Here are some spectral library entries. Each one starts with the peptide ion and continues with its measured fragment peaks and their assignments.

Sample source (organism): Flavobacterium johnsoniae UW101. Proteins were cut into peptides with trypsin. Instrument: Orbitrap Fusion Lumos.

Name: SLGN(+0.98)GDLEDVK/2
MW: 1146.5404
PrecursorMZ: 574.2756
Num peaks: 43
128.106 1
129.102 2 y1-H2O
130.086 1 y1-NH3
136.075 1
147.112 4 y1
156.076 3
173.055 2 int. GN(+0.98)
173.128 100 a2
201.123 19 b2
246.181 7 y2
249.159 2
258.144 2 b3
277.154 1
288.082 1 int. N(+0.98)GD
327.093 2
345.103 3 int. GN(+0.98)GD
358.160 1 int. DLE
361.207 6 y3
430.192 2 b5
458.187 2
472.238 1 y4-H2O
490.250 5 y4
530.209 2
569.219 1
586.293 2
587.230 2
603.333 8 y5
645.233 1
684.245 3
702.256 8
718.359 3 y6
773.329 2
775.381 12 y7
783.313 2
800.422 1
801.323 3
860.495 2
871.460 4
890.407 10 y8
929.418 5 y9-H2O
947.427 67 y9
963.542 1
991.536 2
Probability correct: 99%

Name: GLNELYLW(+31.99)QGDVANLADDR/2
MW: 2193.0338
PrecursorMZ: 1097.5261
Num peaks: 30
173.424 11
175.119 40 y1
226.082 16 int. NE-H2O
228.134 16 int. LN
243.134 14 int. EL
244.093 56 int. NE
279.082 14
285.154 17 b3
290.146 94 y2
357.177 41 int. LNE
414.199 23 b4
474.565 16
482.261 25
647.140 17
688.274 17
690.349 17 b6
703.339 18 y6
774.376 30 y7
873.439 39 y8
897.505 17
971.432 16
1045.492 100 y10
1156.523 50 y11-NH3
1173.551 72 y11
1229.553 20
1296.473 17
1391.623 38 y12
1504.702 47 y13
1667.764 27 y14
1668.763 32 y14 iso1
Probability correct: 90%

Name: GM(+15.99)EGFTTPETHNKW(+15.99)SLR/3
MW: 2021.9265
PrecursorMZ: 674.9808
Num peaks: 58
166.893 6
169.060 6
174.284 6
175.118 15 y1
177.102 10
178.209 13
185.092 9
188.037 32
205.064 46 b2
205.771 7
232.734 7
239.114 13 int. TH
253.831 7
270.108 21 b3-CH4SO
277.085 10 int. M(+15.99)E
297.722 8
327.129 9 b4-CH4SO
328.148 8 int. TPE
334.105 16 b3
342.795 8
365.518 7
375.234 7 y3
386.017 7
389.182 9
399.164 8
451.166 8
494.469 8
529.281 23 y8++
529.782 26 y8++ iso1
559.299 53 y4-H2O
577.308 16 y4
633.321 20 y10-H2O++
642.328 100 y10++
647.982 9
649.063 9
653.650 9 precursor-CH4SO+++
654.318 11
692.850 26 y11++
705.397 14 y5
707.343 11 int. PETHNK
720.437 8
743.380 18 y12++
743.880 20 y12++ iso1
760.385 29
801.451 8
816.907 13 y13++
819.447 32 y6
821.443 8
845.419 22 y14++
892.433 17
900.934 19 y15-H2O++
909.942 19 y15++
956.503 30 y7
991.336 8
1031.497 30
1057.549 23 y8
1283.646 74 y10
1384.692 11 y11
Probability correct: 90%

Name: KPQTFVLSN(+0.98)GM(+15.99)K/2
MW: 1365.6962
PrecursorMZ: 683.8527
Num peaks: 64
129.102 49 y1-H2O
130.086 10 y1-NH3
147.112 28 y1
165.138 9
175.118 6
209.129 6 b2-NH3
216.097 6
226.118 24 int. PQ
226.154 25 b2
261.626 6
287.171 29 y3-CH4SO
294.147 9 y2
327.167 7 int. PQT
336.202 22 b3-H2O
351.169 34 y3
354.212 10 b3
402.197 16 y4-CH4SO
466.196 15 y4
474.232 11 int. PQTF
489.229 16 y5-CH4SO
534.407 6
553.228 17 y5
573.304 7 int. PQTFV
578.805 7
579.300 10
587.812 7
588.309 14
602.319 17
618.296 7
619.807 13 y11++
633.849 6
642.849 34
643.349 43
651.855 100 precursor-CH4SO++
666.311 16 y6
673.403 7 a6
674.848 9 precursor-H2O++
675.352 19
701.391 31 b6
730.384 7
734.771 6
765.379 9 y7
814.481 19 b7
848.451 13 y8-CH4SO
888.437 7
901.514 16 b8
912.448 9 y8
932.207 7
949.495 21 y9-CH4SO
950.500 21 y9-CH4SO iso1
972.557 6
1013.495 29 y9
1016.540 19 b9
1060.527 10
1061.545 6
1073.563 8 b10
1077.552 16 y10-CH4SO
1120.574 8
1124.522 10 y10-NH3
1141.557 13 y10
1156.595 9 b11-CH4SO
1174.605 29 y11-CH4SO
1214.527 7
1238.601 12 y11
Probability correct: 99%